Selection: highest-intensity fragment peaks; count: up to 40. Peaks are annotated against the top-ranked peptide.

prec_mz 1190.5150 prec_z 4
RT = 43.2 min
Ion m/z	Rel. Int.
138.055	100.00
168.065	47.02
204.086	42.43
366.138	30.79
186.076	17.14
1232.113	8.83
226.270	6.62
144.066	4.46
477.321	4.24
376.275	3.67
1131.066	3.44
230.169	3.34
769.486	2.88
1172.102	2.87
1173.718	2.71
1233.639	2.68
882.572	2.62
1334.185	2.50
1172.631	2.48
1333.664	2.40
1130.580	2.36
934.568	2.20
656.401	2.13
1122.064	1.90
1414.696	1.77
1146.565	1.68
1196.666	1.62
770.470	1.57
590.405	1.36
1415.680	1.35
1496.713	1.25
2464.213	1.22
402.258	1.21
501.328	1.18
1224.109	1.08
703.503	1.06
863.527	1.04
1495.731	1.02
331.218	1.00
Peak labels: [(138.055, "HexNAc fragment oxonium"), (168.065, "HexNAc-2H2O oxonium"), (204.086, "HexNAc oxonium"), (366.138, "HexHexNAc oxonium"), (186.076, "HexNAc-H2O oxonium"), (1232.113, "Y1 2+"), (144.066, "HexNAc fragment oxonium"), (477.321, "y2"), (376.275, "y1"), (1333.664, "Y2 2+"), (1130.580, "Y0 2+"), (934.568, "y6"), (1414.696, "Y3 2+"), (1196.666, "y8"), (590.405, "y3"), (402.258, "b2"), (501.328, "b3"), (703.503, "y4"), (863.527, "y5"), (1495.731, "Y4 2+"), (331.218, "b1")]
Candidates, best first:
  [TMT6plex]-TAVNC[Carbamidomethyl]SSDFDAC[Carbamidomethyl]LITK[TMT6plex] with an N-glycan of about 2499 Da, composition not settled	90%

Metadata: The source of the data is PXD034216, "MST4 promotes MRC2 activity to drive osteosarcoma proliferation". The analysed material came from Homo sapiens. The digestion used trypsin. The instrument was Orbitrap Fusion, and the fragmentation method was HCD.